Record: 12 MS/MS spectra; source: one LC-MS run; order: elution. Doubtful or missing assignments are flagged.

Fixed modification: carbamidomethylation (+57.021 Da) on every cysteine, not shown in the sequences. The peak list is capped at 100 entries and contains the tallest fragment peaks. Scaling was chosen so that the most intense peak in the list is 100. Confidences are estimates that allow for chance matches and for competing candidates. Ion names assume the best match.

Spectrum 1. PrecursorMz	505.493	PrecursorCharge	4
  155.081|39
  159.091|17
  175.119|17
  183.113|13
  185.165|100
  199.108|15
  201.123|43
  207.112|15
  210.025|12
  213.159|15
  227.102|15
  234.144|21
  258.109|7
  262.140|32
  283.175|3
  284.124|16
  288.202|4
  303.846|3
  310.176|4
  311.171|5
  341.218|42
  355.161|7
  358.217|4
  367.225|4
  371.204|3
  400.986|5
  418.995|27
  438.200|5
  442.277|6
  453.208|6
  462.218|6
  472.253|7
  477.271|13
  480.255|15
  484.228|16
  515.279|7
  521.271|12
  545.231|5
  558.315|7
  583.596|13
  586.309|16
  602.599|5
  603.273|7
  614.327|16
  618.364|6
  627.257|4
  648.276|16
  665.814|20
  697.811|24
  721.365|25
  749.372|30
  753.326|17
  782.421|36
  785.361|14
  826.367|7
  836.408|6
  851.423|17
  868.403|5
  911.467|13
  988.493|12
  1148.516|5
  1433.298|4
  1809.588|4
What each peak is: 234.144 (y2), 521.271 (y4), 851.423 (y7), 988.493 (y8), 1148.516 (y9), 648.276 (y10++), 697.811 (y11++), 826.367 (y13++), 583.596 (y14+++), 602.599 (y15+++), 213.159 (b2), 665.814 (y11-CH4SO++), 753.326 (y12-NH3++), 185.165 (a2), 284.124 (internal GPE), 355.161 (internal PEQ), 159.091 (W immonium)
Best hit: LVGPEQVM[+15.9949]CHSDKTWSK selected as M+1 (99%)
Elemental formula: C86H136N24O28S2
Intensity explained: 35%
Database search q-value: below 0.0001

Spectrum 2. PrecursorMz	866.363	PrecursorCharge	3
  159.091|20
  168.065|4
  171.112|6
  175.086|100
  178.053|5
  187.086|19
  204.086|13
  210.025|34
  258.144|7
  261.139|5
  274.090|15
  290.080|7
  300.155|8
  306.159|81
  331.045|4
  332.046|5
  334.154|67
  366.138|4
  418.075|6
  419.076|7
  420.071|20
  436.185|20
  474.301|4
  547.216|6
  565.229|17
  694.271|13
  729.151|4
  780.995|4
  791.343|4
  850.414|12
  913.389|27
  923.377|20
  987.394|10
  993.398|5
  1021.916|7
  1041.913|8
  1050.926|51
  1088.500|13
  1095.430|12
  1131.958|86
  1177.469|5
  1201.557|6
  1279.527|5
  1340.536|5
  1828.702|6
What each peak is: 436.185 (y3), 565.229 (y4), 694.271 (y5), 923.377 (y7), 913.389 (y15++), 993.398 (y16++), 1021.916 (y17++), 1131.958 (y19++), 334.154 (b2), 258.144 (y2-H2O), 547.216 (y4-H2O), 1041.913 (y18-NH3++), 306.159 (a2), 290.080 (internal EC), 159.091 (W immonium)
Best hit: FWYGGCGGNQNRFETQEECEK selected as M+1 (90%)
Elemental formula: C110H154N32O38S2
Intensity explained: 50%
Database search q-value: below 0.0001

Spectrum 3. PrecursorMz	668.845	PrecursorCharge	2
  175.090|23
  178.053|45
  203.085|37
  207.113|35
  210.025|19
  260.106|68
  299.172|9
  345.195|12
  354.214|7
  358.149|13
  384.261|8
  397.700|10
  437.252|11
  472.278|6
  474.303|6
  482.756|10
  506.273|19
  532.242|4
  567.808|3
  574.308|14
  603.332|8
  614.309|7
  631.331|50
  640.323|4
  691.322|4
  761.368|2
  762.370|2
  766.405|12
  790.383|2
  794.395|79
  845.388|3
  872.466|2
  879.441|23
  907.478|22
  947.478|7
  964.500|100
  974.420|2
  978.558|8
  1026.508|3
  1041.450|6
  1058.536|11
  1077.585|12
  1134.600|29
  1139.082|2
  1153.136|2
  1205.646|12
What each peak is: 437.252 (y3), 574.308 (y4), 631.331 (y5), 794.395 (y6), 397.700 (y6++), 907.478 (y7), 964.500 (y8), 482.756 (y8++), 1077.585 (y9), 1134.600 (y10), 567.808 (y10++), 1205.646 (y11), 603.332 (y11++), 203.085 (b2), 260.106 (b3), 614.309 (y5-NH3), 947.478 (y8-NH3), 175.090 (a2), 299.172 (internal AGLG), 358.149 (internal YGH)
Best hit: MAGLGLYGHYVR (99%)
Elemental formula: C61H93N17O15S
Intensity explained: 68%
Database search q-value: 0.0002

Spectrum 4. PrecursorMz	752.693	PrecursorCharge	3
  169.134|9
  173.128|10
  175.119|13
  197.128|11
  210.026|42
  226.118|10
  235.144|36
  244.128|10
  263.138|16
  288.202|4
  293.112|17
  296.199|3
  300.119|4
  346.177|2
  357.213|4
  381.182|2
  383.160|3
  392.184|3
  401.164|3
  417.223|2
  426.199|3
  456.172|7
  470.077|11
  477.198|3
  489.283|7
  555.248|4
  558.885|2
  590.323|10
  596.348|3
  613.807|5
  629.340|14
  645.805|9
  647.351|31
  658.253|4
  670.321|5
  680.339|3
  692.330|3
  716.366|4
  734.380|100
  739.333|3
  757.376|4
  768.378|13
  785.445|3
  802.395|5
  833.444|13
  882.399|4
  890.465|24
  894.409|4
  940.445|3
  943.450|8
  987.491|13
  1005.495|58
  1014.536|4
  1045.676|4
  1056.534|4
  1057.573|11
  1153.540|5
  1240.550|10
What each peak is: 175.119 (y1), 288.202 (y2), 489.283 (y4), 590.323 (y5), 647.351 (y6), 734.380 (y7), 833.444 (y8), 417.223 (y8++), 890.465 (y9), 1005.495 (y10), 263.138 (b2), 426.199 (b3), 555.248 (b4), 629.340 (y6-H2O), 716.366 (y7-H2O), 987.491 (y10-H2O), 235.144 (a2), 226.118 (internal GVS-H2O), 244.128 (internal GVS), 293.112 (internal YE), 456.172 (internal YEY)
Best hit: YVYEYTTESIN[+0.9840]GVSGTSNLR selected as M+2 (90%)
Elemental formula: C98H148N24O37
Intensity explained: 63%

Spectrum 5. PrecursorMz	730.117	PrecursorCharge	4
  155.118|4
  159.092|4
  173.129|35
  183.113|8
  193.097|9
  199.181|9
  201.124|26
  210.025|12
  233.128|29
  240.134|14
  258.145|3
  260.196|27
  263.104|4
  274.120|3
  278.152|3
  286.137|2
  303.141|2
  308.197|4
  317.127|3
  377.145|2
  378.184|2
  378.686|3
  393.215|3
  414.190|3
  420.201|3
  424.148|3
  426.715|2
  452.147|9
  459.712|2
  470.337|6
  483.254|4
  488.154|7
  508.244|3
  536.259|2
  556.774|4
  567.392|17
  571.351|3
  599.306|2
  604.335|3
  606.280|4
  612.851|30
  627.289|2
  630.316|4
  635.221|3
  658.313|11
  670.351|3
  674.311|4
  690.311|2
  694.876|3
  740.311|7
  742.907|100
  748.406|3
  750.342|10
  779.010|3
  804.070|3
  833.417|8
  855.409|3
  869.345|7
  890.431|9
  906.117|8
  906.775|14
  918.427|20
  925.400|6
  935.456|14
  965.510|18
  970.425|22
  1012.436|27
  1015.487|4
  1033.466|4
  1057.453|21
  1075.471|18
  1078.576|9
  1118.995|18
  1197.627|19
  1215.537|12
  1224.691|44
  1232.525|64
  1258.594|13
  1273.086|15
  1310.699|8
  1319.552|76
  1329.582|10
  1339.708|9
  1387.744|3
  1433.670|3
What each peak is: 260.196 (y2), 470.337 (y4), 567.392 (y5), 1224.691 (y10), 612.851 (y10++), 1387.744 (y11), 742.907 (y12++), 906.117 (y22+++), 201.124 (b2), 258.145 (b3), 508.244 (b5), 604.335 (y10-NH3++), 183.113 (b2-H2O), 240.134 (b3-H2O), 1215.537 (b20-NH3++), 173.129 (a2), 308.197 (internal PPI), 414.190 (internal PCR), 658.313 (internal PCRPF), 674.311 (internal PYPCR)
Best hit: LSGYSYRVEDFDPYPCRPFPPIIK selected as M+1 (90%)
Elemental formula: C137H198N32O37S
Intensity explained: 37%
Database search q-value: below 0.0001

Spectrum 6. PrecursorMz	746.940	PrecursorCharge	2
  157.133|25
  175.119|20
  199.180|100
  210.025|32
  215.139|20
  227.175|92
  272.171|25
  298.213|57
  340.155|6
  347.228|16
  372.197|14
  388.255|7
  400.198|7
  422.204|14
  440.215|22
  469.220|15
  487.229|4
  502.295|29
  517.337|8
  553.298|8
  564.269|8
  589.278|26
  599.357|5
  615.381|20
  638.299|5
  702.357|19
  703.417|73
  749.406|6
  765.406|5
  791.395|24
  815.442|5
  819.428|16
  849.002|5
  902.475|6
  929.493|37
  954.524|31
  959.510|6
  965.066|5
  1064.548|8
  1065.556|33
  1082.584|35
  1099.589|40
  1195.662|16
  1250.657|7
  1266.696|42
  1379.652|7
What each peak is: 388.255 (y3), 502.295 (y4), 615.381 (y5), 954.524 (y8), 1082.584 (y9), 1195.662 (y10), 1266.696 (y11), 227.175 (b2), 298.213 (b3), 765.406 (b7), 1065.556 (y9-NH3), 199.180 (a2)
Best hit: IIAIQN[-17.0265]EILNLQK (70%)

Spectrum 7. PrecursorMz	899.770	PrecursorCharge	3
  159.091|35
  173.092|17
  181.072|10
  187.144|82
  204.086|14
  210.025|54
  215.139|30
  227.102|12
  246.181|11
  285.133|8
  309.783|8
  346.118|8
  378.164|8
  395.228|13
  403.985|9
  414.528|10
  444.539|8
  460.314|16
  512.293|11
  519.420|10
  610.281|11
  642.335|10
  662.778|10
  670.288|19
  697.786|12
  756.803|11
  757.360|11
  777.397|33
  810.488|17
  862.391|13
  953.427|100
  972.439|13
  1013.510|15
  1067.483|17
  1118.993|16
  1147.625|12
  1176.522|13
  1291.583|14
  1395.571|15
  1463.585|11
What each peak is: 246.181 (y2), 460.314 (y4), 777.397 (y7), 1147.625 (y10), 215.139 (b2), 610.281 (b5), 757.360 (b6), 972.439 (b8), 1176.522 (b10), 1118.993 (b19++), 187.144 (a2)
Best hit: TIEEHFTNFGNQMKELSDDLTVK selected as M+1 (90%)
Elemental formula: C117H182N30O41S
Intensity explained: 33%
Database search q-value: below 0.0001

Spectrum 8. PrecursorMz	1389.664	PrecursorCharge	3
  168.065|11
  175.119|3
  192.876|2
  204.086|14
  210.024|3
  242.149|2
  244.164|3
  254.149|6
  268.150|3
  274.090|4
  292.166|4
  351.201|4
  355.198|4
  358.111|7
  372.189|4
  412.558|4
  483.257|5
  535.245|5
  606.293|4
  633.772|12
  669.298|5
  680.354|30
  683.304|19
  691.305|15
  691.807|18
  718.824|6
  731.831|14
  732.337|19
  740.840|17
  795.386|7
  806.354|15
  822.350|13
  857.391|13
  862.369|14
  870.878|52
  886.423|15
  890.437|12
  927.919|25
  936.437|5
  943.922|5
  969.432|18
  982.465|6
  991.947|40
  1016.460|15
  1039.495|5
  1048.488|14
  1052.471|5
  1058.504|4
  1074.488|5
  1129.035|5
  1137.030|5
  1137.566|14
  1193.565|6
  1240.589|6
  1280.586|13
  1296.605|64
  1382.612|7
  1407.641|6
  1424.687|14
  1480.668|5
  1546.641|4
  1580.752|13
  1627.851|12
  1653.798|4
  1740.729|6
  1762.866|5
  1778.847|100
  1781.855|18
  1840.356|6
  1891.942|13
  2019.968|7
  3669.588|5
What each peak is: 175.119 (y1), 680.354 (y5), 795.386 (y6), 1052.471 (y8), 1296.605 (y10), 1424.687 (y11), 1580.752 (y13), 1778.847 (y15), 1891.942 (y16), 2019.968 (y17), 292.166 (b2), 886.423 (b16++), 1016.460 (b18++), 1137.030 (b20++), 1193.565 (b21++), 1407.641 (y11-NH3), 372.189 (b3-NH3), 355.198 (internal PTGV), 483.257 (internal PTGVQ)
Best hit: YKPPPNEAFTDSSHTVMEIQLPTGVQPFQEDLNMFR selected as M+3 (90%)
Elemental formula: C186H279N47O58S2
Intensity explained: 36%
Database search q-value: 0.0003

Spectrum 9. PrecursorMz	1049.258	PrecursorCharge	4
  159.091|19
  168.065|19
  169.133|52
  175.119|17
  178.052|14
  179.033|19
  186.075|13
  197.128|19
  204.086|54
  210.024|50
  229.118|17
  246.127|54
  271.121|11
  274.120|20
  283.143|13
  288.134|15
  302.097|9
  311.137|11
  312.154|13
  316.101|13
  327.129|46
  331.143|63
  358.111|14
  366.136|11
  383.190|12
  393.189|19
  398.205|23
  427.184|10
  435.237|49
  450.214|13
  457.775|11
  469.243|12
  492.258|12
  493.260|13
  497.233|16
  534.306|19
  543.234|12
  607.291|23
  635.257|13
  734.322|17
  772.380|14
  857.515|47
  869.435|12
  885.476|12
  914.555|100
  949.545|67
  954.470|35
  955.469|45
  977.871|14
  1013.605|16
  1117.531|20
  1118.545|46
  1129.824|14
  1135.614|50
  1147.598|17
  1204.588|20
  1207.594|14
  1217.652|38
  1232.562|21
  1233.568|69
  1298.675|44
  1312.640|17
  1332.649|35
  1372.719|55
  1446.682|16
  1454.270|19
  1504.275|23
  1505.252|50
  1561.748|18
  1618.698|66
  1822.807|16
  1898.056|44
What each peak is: 435.237 (y3), 534.306 (y4), 857.515 (y7), 914.555 (y8), 457.775 (y8++), 1013.605 (y9), 1898.056 (y18), 949.545 (y18++), 1135.614 (y22++), 1298.675 (y24++), 1504.275 (y27++), 327.129 (b4), 497.233 (b6), 302.097 (internal ADD), 312.154 (internal VDP), 383.190 (internal PVAD)
Best hit: DGGPVADDADCITYFYYSAVDPVKDTSSGLVGPLLVCKK selected as M+1 (90%)
Elemental formula: C186H286N44O62S2
Intensity explained: 29%
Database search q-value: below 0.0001

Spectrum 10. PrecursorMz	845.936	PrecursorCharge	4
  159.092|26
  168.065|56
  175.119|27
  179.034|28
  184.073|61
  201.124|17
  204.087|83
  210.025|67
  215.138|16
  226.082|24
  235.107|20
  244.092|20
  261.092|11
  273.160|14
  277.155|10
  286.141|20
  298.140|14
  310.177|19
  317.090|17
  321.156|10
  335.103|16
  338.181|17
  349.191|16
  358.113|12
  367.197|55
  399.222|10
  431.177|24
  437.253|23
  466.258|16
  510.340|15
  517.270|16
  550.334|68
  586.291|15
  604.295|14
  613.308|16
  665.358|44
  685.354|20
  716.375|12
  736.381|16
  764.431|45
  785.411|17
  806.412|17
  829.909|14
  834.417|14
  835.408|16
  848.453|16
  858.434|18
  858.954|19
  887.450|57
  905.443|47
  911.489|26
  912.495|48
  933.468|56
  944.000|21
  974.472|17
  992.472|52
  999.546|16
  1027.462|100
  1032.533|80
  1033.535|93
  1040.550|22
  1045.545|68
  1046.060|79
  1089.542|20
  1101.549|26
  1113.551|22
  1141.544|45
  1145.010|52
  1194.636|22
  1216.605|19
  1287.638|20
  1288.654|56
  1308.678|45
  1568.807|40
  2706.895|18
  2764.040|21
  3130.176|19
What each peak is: 367.197 (y3), 466.258 (y4), 1308.678 (y11), 1568.807 (y13), 858.434 (y14++), 1045.545 (y18++), 834.417 (b8), 905.443 (b9), 992.472 (b10), 1089.542 (b11), 685.354 (b7-H2O), 974.472 (b10-H2O), 273.160 (a3), 806.412 (a8), 159.092 (W immonium)
Best hit: KDGITTSMASPSIGFLGFLFTWRSPSQVYGK selected as M+2 (75%); alternatively KDGITTSMASPSIGFLGFLFTWRSPSQ[+0.9840]VYGK selected as M+1 (10%)
Either deamidation, or the instrument picked a heavier isotope.

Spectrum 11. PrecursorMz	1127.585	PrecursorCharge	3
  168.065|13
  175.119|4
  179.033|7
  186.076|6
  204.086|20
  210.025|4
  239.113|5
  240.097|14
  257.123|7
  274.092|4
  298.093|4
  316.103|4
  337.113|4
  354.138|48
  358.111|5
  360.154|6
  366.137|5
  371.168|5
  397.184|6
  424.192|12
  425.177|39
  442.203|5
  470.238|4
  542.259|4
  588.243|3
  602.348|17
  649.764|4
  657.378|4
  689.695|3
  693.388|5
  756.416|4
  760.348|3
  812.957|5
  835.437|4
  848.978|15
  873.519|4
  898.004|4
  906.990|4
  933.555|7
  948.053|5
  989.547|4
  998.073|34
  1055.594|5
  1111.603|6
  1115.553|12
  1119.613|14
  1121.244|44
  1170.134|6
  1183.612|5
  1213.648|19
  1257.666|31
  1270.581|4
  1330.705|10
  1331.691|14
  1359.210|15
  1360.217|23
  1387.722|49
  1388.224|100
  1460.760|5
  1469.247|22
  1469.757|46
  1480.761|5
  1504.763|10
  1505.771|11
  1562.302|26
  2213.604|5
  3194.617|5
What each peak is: 175.119 (y1), 756.416 (y13++), 812.957 (y14++), 898.004 (y16++), 998.073 (y18++), 1055.594 (y19++), 1119.613 (y20++), 1170.134 (y21++), 1213.648 (y22++), 1330.705 (y24++), 1359.210 (y25++), 1387.722 (y26++), 1469.247 (y27++), 1504.763 (y28++), 257.123 (b2), 371.168 (b3), 442.203 (b4), 835.437 (y7-NH3), 1111.603 (y9-NH3), 989.547 (y18-NH3++), 1460.760 (y27-NH3++), 239.113 (b2-H2O), 240.097 (b2-NH3), 354.138 (b3-NH3), 424.192 (b4-H2O), 425.177 (b4-NH3), 588.243 (b5-NH3), 1121.244 (p-NH3+++), 1388.224 (y26++ isotope), 1469.757 (y27++ isotope)
Best hit: QQNAYGGFSSTQDTVVALQALALYSTRVFSR selected as M+2 (90%)
Elemental formula: C149H232N42O48
Intensity explained: 64%
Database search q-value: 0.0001

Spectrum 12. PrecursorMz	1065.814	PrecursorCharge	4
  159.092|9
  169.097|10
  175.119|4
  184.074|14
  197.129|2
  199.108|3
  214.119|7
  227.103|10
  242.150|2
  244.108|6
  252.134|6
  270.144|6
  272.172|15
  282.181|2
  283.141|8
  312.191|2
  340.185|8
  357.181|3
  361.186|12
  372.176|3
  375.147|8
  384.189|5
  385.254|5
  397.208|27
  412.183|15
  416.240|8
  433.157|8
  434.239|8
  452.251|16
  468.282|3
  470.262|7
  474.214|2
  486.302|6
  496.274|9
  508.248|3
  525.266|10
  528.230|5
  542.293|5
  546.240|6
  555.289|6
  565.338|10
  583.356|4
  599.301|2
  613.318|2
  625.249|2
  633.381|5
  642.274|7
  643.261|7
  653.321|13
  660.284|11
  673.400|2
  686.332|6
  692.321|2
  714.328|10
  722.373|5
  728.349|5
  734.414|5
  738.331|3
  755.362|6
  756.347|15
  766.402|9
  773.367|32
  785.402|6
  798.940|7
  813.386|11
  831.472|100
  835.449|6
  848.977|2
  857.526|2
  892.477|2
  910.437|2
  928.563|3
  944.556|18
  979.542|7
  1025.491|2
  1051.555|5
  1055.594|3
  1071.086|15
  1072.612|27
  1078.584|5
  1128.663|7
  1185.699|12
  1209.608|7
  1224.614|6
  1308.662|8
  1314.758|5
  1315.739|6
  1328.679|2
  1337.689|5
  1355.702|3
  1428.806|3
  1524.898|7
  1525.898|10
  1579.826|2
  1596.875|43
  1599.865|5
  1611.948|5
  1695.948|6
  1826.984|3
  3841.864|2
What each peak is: 175.119 (y1), 272.172 (y2), 385.254 (y3), 486.302 (y4), 734.414 (y6), 831.472 (y7), 416.240 (y7++), 944.556 (y8), 1072.612 (y9), 1185.699 (y10), 1596.875 (y14), 798.940 (y14++), 1695.948 (y15), 1826.984 (y16), 433.157 (b4), 546.240 (b5), 660.284 (b6), 773.367 (b7), 1355.702 (b13), 1055.594 (y9-NH3), 528.230 (b5-H2O), 642.274 (b6-H2O), 643.261 (b6-NH3), 755.362 (b7-H2O), 756.347 (b7-NH3), 1224.614 (b12-H2O), 1337.689 (b13-H2O), 169.097 (internal PA), 197.129 (internal VP), 199.108 (internal PT), 227.103 (internal PE), 242.150 (internal IQ), 244.108 (internal GW), 252.134 (internal PAT-H2O), 270.144 (internal PAT), 282.181 (internal IPA), 283.141 (internal PAN), 312.191 (internal IPT), 340.185 (internal PEI), 372.176 (internal EEL), 375.147 (internal GWM), 397.208 (internal PAID), 412.183 (internal PANE), 470.262 (internal ELNI), 474.214 (internal GWMV), 496.274 (internal PAIDV), 525.266 (internal PANEI), 653.321 (internal PANEIQ), 714.328 (internal PEIGWM), 159.092 (W immonium)
Best hit: SSEELNIPATLSIPAIDVPEIGWMVPANEIQIPTFTIPR selected as M+1 (99%)
Elemental formula: C194H308N46O59S
Intensity explained: 67%
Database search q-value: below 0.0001

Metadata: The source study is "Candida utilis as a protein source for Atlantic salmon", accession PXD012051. The biological source of the sample is Salmo salar. Conditions of this sample: material: blood plasma. The digesting enzyme was trypsin. Instrument | Q Exactive.